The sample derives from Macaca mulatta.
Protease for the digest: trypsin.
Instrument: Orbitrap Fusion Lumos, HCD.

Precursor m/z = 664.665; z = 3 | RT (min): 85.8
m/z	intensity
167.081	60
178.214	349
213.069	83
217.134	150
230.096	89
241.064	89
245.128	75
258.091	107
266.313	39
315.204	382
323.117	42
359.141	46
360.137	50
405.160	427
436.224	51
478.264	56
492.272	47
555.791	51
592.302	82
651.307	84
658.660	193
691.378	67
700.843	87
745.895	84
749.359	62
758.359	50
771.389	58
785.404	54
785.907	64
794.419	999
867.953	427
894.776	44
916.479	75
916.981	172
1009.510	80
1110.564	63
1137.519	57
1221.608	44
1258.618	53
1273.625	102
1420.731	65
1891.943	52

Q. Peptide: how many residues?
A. The peptide is 17 residues long.

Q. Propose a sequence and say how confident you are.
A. C[+57.0215]PFPLRPDNGFVNYPAK
ID confidence: very high
Other candidates: none in contention

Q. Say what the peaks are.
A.
m/z 794.419: y14 2+
m/z 867.953: y15 2+
m/z 405.160: b3
m/z 315.204: y3
m/z 658.660: precursor-H2O 3+
m/z 217.134: internal-PF-CO
m/z 258.091: b2
m/z 230.096: a2
m/z 700.843: b12 2+
m/z 745.895: y13 2+
m/z 651.307: b11 2+
m/z 592.302: y5
m/z 1009.510: y9
m/z 245.128: internal-PF
m/z 916.479: y16 2+
m/z 691.378: y6
m/z 785.907: y14-NH3 2+
m/z 749.359: b13-NH3 2+
m/z 771.389: b6
m/z 1137.519: b10-NH3
m/z 478.264: y4
m/z 785.404: y14-H2O 2+

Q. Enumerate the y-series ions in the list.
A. y3, y4, y5, y6, y9, y13, y14, y15 and y16.

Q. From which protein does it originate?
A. Beta-2-glycoprotein 1 (APOH, F6UM69), residues 231 to 247; it is shared, with other genes numbering 1.

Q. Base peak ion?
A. Assignment for m/z 794.419: y14 2+, i.e. the last 14 residues (PLRPDNGFVNYPAK), charge 2+.

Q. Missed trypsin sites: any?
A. No, none.